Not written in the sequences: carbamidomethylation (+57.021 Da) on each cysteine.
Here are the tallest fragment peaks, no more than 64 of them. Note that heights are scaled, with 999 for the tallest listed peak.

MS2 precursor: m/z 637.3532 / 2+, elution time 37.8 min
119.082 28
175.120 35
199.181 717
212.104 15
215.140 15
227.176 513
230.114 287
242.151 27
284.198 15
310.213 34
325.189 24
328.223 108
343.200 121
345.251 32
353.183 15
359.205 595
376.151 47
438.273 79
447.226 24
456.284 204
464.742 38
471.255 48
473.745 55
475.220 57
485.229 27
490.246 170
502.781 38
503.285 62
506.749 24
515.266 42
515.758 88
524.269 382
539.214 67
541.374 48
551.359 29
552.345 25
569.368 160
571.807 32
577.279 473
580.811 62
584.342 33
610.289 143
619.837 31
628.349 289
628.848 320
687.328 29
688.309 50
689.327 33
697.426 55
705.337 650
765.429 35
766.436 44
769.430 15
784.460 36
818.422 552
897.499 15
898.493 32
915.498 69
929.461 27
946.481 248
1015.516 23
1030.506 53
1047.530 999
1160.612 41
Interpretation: IITQLQSMPSR (confidence 0.99)
Protein: Rho-related BTB domain-containing protein 3 (RHOBTB3, O94955); Organism: Homo sapiens; Residues the ladder does not order: P9-S10
Peaks accounted for: y(1) at 175.12, a(2) at 199.18, int TQ-18 at 212.10, int IT at 215.14, b(2) at 227.18, int TQ at 230.11, int QL at 242.15, b(3)-18 at 310.21, int ITQ-18 at 325.19, b(3) at 328.22, int ITQ at 343.20, y(3) at 359.21, b(4)-18 at 438.27, b(4) at 456.28, y(8)-18(2+) at 464.74, int TQLQ at 471.26, y(8)(2+) at 473.75, y(4) at 490.25, y(9)-18(2+) at 515.27, y(9)-17(2+) at 515.76, y(9)(2+) at 524.27, a(5) at 541.37, b(5)-18 at 551.36, b(5)-17 at 552.35, b(5) at 569.37, y(10)-18(2+) at 571.81, y(5) at 577.28, y(10)(2+) at 580.81, prec-18(2+) at 628.35, prec-18(2+) M+1 at 628.85, y(6)-18 at 687.33, y(6)-17 at 688.31, b(6) at 697.43, y(6) at 705.34, b(7) at 784.46, y(7) at 818.42, b(8) at 915.50, y(8)-17 at 929.46, y(8) at 946.48, y(9)-17 at 1030.51, y(9) at 1047.53, y(10) at 1160.61

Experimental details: Sample species: Homo sapiens. The method of fragmentation was HCD.